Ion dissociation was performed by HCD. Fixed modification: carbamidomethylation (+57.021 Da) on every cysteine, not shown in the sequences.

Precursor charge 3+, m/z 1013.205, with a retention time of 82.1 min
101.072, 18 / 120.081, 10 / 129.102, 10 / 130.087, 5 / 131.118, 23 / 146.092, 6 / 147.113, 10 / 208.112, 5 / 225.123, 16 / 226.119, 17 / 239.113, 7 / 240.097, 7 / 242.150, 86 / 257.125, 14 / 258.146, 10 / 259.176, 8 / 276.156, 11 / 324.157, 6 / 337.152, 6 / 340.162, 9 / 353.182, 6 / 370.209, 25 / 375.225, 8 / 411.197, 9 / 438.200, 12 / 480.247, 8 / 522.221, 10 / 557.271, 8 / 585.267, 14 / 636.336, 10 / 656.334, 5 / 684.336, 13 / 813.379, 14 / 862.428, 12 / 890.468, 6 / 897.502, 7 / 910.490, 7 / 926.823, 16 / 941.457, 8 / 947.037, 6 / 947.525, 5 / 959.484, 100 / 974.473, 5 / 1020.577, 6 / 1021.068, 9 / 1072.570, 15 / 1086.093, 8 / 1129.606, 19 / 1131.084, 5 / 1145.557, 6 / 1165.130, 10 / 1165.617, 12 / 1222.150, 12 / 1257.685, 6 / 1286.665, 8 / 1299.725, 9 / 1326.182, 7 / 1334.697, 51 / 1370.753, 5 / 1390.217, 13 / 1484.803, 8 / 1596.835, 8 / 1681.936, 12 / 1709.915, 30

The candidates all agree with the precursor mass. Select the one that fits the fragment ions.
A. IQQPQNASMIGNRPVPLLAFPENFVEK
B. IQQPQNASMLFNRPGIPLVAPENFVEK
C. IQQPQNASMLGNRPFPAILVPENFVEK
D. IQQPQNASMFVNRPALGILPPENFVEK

Option: D; peptide: IQQPQNASMFVNRPALGILPPENFVEK. Matched b and y ion counts: 13 for A, 13 for B, 14 for C and 19 for D.

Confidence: 99%
Interpreted peaks: 147.113: y1, 276.156: y2, 375.225: y3, 636.336: y5, 862.428: y7, 959.484: y8, 480.247: y8²⁺, 1072.570: y9, 897.502: y16²⁺, 947.037: y17²⁺, 1020.577: y18²⁺, 1086.093: y19²⁺, 1129.606: y20²⁺, 1165.130: y21²⁺, 1222.150: y22²⁺, 1334.697: y24²⁺, 242.150: b2, 370.209: b3, 1145.557: b10, 129.102: y1-H2O, 130.087: y1-NH3, 258.146: y2-H2O, 1326.182: y24-NH3²⁺, 1390.217: y25-NH3²⁺, 225.123: b2-NH3, 353.182: b3-NH3, 226.119: int(QP), 257.125: int(QQ), 324.157: int(PPE), 340.162: int(PQN), 411.197: int(PQNA), 438.200: int(PPEN), 585.267: int(PPENF), 684.336: int(PPENFV), 101.072: immonium Q, 120.081: immonium F